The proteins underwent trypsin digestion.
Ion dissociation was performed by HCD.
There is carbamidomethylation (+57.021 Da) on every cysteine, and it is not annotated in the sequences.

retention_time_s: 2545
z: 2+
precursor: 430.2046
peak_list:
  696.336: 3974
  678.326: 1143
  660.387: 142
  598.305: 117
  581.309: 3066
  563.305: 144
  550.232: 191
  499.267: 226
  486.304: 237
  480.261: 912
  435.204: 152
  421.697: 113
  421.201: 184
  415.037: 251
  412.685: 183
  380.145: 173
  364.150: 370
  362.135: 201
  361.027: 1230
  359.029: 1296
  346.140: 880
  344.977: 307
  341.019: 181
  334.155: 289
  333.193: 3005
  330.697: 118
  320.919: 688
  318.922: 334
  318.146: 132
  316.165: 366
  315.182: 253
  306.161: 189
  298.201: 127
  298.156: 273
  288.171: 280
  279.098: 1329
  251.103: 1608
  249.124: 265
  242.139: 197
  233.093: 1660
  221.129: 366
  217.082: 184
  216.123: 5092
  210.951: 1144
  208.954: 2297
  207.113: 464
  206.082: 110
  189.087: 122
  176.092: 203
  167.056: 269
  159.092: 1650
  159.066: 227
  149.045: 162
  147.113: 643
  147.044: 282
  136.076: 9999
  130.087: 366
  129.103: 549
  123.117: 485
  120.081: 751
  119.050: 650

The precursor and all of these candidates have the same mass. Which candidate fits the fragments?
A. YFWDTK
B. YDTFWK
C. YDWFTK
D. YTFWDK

The peptide is YDTFWK (B).

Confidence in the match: 99%
Peaks accounted for: 120.081 [imm. F]; 129.103 [y1-H2O]; 130.087 [y1-NH3]; 136.076 [imm. Y]; 147.113 [y1]; 159.092 [imm. W]; 189.087 [int(DT-CO)]; 217.082 [int(DT)]; 221.129 [int(TF-CO)]; 249.124 [int(TF)]; 251.103 [a2]; 279.098 [b2]; 306.161 [int(FW-CO)]; 315.182 [y2-H2O]; 316.165 [y2-NH3]; 333.193 [y2]; 334.155 [int(FW)]; 346.140 [int(DTF-H2O)]; 362.135 [b3-H2O]; 364.150 [int(DTF)]; 380.145 [b3]; 421.201 [precursor-H2O^2]; 435.204 [int(TFW)]; 480.261 [y3]; 550.232 [int(DTFW)]; 581.309 [y4]; 678.326 [y5-H2O]; 696.336 [y5]